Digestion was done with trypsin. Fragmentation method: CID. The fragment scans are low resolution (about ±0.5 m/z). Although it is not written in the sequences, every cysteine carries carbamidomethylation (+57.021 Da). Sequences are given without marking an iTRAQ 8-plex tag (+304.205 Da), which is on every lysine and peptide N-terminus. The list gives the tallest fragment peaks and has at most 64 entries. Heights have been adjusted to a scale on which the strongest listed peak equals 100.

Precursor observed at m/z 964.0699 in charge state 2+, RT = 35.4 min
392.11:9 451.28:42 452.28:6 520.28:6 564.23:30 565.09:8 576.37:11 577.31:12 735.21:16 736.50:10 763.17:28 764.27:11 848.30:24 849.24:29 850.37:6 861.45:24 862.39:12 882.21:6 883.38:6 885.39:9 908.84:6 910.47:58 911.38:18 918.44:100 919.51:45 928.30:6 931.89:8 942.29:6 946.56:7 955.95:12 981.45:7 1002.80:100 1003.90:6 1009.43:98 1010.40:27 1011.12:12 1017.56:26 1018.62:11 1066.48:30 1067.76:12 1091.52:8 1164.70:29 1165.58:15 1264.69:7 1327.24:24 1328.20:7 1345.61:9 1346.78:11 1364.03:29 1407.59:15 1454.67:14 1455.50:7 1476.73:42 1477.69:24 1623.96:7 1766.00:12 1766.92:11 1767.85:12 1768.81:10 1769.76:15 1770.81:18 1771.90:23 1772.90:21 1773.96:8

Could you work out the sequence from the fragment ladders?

Precursor at m/z 964.0699 and 2+, hence neutral mass 1926.125 Da.

y ions read from the C-terminal end; the starting point is water plus a proton (19.018):
y1 451.28: +432.26 = K(+304.21)
y2 564.23: +112.95 = L/I
y? 861.45: +297.22 = a gap that may be C(+57.02) + H (this step gives no order)
y? 918.44: +56.99 = G
y? 1017.56: +99.12 = V
y? 1164.70: +147.14 = F
y? 1407.59: +242.89 = a gap that may be D + Q, or E + N, or G + W, or R + S (this step gives no order)
From the final y ion to the full peptide (MH+): 519.54 = a gap that may be N + T, or Q + S, after taking off the terminal +304.21 (this step gives no order)

b series, N-terminal end first, starting from the mass of a proton (1.007):
b1 392.11: +391.10 = S with the terminal +304.21
b2 520.28: +128.17 = Q
b3 577.31: +57.03 = G
b4 763.17: +185.86 = W
b5 910.47: +147.30 = F
b6 1009.43: +98.96 = V
b7 1066.48: +57.05 = G
b9 1264.69: +198.21 = a gap that may be P + T, or V + V (this step gives no order)
b11 1476.73: +212.04 = a gap that may be D + P, or L/I + V (this step gives no order)
End of the b ladder to MH+ - H2O: 432.39 = K(+304.21)

Given the precursor mass, the b ion at 1264.69 and the y ion at 564.23 break bonds that are 99.22 apart: V

Result: SQGWFVG{198.21}VLK, incomplete where a mass is shown. L is written for L/I.

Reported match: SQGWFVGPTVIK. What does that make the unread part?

PT accounts for the 198.21 gap (calc. 198.100).
Total: 1926.119 Da calculated, 1926.125 Da from the precursor.

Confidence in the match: high
Marked peaks:
* 451.28 = y1
* 564.23 = y2
* 861.45 = y5
* 918.44 = y6
* 1017.56 = y7
* 1164.70 = y8
* 1407.59 = y10
* 392.11 = b1
* 520.28 = b2
* 577.31 = b3
* 763.17 = b4
* 910.47 = b5
* 1009.43 = b6
* 1066.48 = b7
* 1264.69 = b9
* 1476.73 = b11
* 1345.61 = b10-H2O
* 735.21 = a4
* 882.21 = a5
* 981.45 = a6
* 452.28 = y1 13C
* 565.09 = y2 13C
* 862.39 = y5 13C
* 911.38 = b5 13C
* 919.51 = y6 13C
* 1010.40 = b6 13C
* 1018.62 = y7 13C
* 1165.58 = y8 13C
* 1477.69 = b11 13C